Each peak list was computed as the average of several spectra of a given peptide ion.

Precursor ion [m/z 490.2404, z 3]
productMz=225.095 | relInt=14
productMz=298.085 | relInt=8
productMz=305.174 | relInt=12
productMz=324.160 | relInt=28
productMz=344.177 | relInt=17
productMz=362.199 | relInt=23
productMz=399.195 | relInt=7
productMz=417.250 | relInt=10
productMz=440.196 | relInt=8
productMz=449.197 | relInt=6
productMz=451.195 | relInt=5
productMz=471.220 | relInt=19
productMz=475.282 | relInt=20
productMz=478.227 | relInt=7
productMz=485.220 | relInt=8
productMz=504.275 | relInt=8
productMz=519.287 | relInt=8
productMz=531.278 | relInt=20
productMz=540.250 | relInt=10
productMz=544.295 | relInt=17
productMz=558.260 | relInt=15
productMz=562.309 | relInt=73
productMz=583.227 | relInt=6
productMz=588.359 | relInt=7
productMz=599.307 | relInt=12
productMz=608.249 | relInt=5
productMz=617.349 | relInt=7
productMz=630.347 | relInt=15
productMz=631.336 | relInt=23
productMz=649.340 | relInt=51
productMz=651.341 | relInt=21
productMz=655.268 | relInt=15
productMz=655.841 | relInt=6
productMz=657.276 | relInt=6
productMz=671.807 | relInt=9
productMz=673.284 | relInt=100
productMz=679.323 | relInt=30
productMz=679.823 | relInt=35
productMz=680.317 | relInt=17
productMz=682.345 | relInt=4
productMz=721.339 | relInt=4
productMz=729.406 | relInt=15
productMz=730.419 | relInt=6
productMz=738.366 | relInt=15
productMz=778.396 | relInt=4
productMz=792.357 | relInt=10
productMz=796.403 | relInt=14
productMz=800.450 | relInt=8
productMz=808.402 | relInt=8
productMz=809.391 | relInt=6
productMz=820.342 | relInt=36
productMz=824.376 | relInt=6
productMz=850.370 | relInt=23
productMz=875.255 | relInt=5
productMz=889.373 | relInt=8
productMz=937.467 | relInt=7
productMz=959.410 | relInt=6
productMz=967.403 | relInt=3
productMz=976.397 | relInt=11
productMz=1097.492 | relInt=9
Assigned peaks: 305.174 (y3 +TGK); 362.199 (y4 +G); 475.282 (y5 +L); 562.309 (y6 +S); 649.340 (y7 +S); 796.403 (y8 +F); 225.095 (b2 +SH); 324.160 (b3 +V); 471.220 (b4 +F); 558.260 (b5 +S); 673.284 (b6 +D); 820.342 (b7 +F); 344.177 (y4-H2O); 544.295 (y6-H2O); 631.336 (y7-H2O); 778.396 (y8-H2O); 682.345 (y13-H2O^2); 540.250 (b5-H2O); 655.268 (b6-H2O); 889.373 (b8-H2O); 976.397 (b9-H2O); 792.357 (a7); 449.197 (int. VFSD)
Potential peptides:
* SHVFSDFSSLGTGK, 99%
Modified residues: none | Theoretical neutral mass: 1467.6994 Da | Bond coverage: 10 of 13 | Order taken from the database: S1-H2, T12-K14

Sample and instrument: Species: Zea mays. The method of fragmentation was CID.